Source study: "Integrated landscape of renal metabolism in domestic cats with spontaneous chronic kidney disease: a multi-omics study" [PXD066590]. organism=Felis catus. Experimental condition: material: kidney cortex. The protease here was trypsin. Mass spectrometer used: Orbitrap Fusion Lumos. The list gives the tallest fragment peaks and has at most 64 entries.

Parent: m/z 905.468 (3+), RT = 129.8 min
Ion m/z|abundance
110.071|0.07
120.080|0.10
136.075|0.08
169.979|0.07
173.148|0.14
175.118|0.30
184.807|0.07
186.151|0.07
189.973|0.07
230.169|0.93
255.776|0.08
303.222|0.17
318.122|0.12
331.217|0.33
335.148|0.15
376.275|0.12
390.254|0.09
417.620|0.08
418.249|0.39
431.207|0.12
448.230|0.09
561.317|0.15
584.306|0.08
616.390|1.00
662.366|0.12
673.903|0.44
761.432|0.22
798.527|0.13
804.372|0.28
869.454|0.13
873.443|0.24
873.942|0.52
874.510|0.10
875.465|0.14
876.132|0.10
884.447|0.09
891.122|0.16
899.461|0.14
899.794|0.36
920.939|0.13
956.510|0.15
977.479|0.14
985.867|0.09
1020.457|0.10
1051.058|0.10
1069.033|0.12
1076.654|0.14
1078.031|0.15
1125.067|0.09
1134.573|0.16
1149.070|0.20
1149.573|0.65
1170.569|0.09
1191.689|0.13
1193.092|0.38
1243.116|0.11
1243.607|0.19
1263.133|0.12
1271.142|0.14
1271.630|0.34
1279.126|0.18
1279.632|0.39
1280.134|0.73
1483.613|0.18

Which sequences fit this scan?
[+229.1629]-TSPC[+57.0215]ETNFSDDK[+229.1629]LVTLLC[+57.0215]R
Confidence: 99%
Competing matches: none found

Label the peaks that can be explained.
imm. F = 120.08, y1 = 175.12, whole tag = 230.17, a1 = 303.22, y2-NH3 = 318.12, b1 = 331.22, y2 = 335.15, a2 = 390.25, b2 = 418.25, y3-NH3 = 431.21, y3 = 448.23, y4 = 561.32, y8 2+ = 616.39, y5 = 662.37, y9 2+ = 673.90, y6 = 761.43, b5 = 804.37, y7 = 874.51, p-H2O 3+ = 899.46, p-NH3 3+ = 899.79, b12 2+ = 920.94, b13 2+ = 977.48, b15-NH3 2+ = 1069.03, b16-H2O 2+ = 1125.07, y17 2+ = 1149.07, b11 = 1483.61

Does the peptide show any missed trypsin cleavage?
n = 1; after K12.